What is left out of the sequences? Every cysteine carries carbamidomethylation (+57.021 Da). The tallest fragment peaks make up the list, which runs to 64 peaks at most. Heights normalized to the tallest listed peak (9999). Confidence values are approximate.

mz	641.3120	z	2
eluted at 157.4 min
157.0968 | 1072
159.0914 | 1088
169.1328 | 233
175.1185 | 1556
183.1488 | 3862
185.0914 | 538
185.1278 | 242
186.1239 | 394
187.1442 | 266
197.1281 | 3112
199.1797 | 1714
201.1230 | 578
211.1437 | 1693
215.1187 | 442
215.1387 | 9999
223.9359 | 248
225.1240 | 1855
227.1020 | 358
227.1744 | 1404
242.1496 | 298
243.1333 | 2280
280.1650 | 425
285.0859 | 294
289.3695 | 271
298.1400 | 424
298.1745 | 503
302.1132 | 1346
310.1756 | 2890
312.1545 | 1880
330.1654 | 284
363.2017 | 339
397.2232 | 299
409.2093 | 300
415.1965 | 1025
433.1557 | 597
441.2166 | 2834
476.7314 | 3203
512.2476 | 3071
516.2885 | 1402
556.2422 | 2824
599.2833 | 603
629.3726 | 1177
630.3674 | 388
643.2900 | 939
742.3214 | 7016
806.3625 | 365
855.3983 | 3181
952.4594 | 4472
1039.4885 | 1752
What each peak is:
- 310.18: y2+ +YK
- 441.22: y3+ +M
- 556.24: y4+ +D
- 742.32: y5+ +W
- 855.40: y6+ +L
- 952.46: y7+ +P
- 476.73: y7++
- 1039.49: y8+ +S
- 243.13: b2+ +EL
- 330.17: b3+ +S
- 225.12: b2-H2O+
- 312.15: b3-H2O+
- 409.21: b4-H2O+
- 215.14: a2+
- 157.10: SP-CO internal
- 183.15: PL-CO internal
- 185.09: SP internal
- 201.12: LS internal
- 211.14: PL internal
- 280.17: LSP-H2O internal
- 298.17: LSP internal
- 302.11: WD internal
- 397.22: PLW internal
- 415.20: LWD internal
- 433.16: WDM internal
- 512.25: PLWD internal
- 643.29: PLWDM internal
- 159.09: imm(W)
Peptide call: ELSPLWDMYK
Estimated confidence: secure
PTMs: none | Elemental formula: C60H88N12O17S | Precursor mass error: -1.3 ppm | Share of listed intensity explained: 80% | Bonds covered: 7 of 9 | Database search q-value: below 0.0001 | Protein: Cysteine desulfurase IscS (iscS, Q9HXI8) | Protein positions: 382-391 | Species: Pseudomonas aeruginosa | Measured neutral mass: 1280.609 Da

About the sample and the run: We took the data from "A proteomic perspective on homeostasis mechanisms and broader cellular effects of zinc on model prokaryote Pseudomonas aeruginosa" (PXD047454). The sample is from Pseudomonas aeruginosa PAO1. The sample: material: cells; medium: M9 minimal medium; time: 16 h (mid-log phase). Peptides were generated by digestion with trypsin. The spectra were recorded on Q Exactive.